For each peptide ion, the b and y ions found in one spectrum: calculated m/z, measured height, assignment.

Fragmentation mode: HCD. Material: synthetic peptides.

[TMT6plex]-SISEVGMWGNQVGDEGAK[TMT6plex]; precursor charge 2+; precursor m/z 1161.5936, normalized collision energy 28
317.20/16 (b1); 376.28/42 (y1); 430.29/33 (b2);
447.31/10 (y2); 504.33/42 (y3); 517.32/16 (b3);
633.38/100 (y4); 646.36/57 (b4); 745.43/71 (b5);
748.40/10 (y5); 802.45/28 (b6); 805.43/80 (y6);
904.49/20 (y7); 933.49/69 (b7); 1032.55/12 (y8);
1119.57/46 (b8); 1146.60/15 (y9); 1176.59/12 (b9);
1203.62/60 (y10); 1290.64/19 (b10); 1389.70/36 (y11);
1418.69/21 (b11); 1517.76/17 (b12); 1520.74/15 (y12);
1577.76/36 (y13); 1676.83/15 (y14); 1689.81/23 (b14)

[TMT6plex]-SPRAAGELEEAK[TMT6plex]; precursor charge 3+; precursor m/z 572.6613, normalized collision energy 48
224.16/3 (y2(2+)); 285.68/37 (b3(2+)); 317.20/100 (b1);
321.20/4 (b4(2+)); 356.72/4 (b5(2+)); 376.28/81 (y1);
385.23/11 (b6(2+)); 447.31/80 (y2); 449.75/64 (b7(2+));
506.29/10 (b8(2+)); 538.30/2 (y8(2+)); 570.36/6 (b3);
570.81/26 (b9(2+)); 576.36/34 (y3); 635.34/12 (b10(2+));
670.85/1 (b11(2+)); 700.39/2 (y11(2+)); 705.40/22 (y4);
769.45/3 (b6); 818.48/8 (y5); 898.49/17 (b7);
1004.55/3 (y7); 1011.58/3 (b8); 1075.58/2 (y8);
1140.62/7 (b9); 1146.62/3 (y9); 1269.66/5 (b10)

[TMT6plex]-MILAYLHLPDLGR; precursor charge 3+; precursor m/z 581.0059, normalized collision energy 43
175.12/24 (y1); 232.14/4 (y2); 279.16/2 (y5(2+));
345.22/74 (y3); 361.21/28 (b1); 460.25/6 (y4);
474.29/45 (b2); 557.30/49 (y5); 587.38/60 (b3);
658.42/100 (b4); 670.39/16 (y6); 807.45/10 (y7);
821.48/51 (b5); 920.53/2 (y8); 934.56/12 (b6)

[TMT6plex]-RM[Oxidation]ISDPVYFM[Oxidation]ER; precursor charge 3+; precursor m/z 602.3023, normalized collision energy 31
175.12/6 (y1); 267.16/1 (b2(2+)); 424.73/100 (b5(2+));
451.20/1 (y3); 473.25/3 (b6(2+)); 479.23/3 (y7(2+));
522.79/4 (b7(2+)); 598.27/4 (y4); 604.32/4 (b8(2+));
677.85/3 (b9(2+)); 761.33/9 (y5); 815.89/1 (b11(2+));
848.45/3 (b5); 860.40/1 (y6); 957.45/47 (y7)